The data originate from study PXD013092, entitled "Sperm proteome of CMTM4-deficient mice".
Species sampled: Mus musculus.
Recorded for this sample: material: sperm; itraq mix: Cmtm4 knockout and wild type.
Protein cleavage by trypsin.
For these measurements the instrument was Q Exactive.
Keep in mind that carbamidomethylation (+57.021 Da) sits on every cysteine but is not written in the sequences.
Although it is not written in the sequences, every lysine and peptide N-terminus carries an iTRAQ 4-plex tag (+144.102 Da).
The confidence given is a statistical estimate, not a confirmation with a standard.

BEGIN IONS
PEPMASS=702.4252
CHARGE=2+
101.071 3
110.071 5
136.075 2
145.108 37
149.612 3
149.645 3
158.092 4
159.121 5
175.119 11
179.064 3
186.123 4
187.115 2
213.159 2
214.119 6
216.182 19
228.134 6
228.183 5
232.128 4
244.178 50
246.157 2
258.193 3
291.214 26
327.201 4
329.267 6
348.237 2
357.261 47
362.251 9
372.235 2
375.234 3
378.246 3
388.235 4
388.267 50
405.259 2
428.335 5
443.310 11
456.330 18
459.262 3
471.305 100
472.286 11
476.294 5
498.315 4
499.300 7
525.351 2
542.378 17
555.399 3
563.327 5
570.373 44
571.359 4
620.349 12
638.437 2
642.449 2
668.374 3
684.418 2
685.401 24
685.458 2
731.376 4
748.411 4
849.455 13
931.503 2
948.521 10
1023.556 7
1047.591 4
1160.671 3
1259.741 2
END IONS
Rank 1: VLVVTQGSNAK
Probability: 99%
Runners-up: nothing close
Mods: only the fixed ones
Calculated monoisotopic mass: 1402.8387 Da
Bonds covered: 10 of 10
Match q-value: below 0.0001
From protein: Complement C3 (C3, P01027)
Residues: 388-398
Measured neutral mass: 1402.836 Da
Fragment matches:
y1 291.214
y2 362.251
y3 476.294
y4 563.327
y5 620.349
y6 748.411
y7 849.455
y8 948.521
y9 1047.591
y10 1160.671
b1 244.178
b2 357.261
b3 456.330
b4 555.399
y6-NH3 731.376
y8-NH3 931.503
b5-H2O 638.437
a1 216.182
a2 329.267
a3 428.335
imm Q 101.071
whole tag 145.108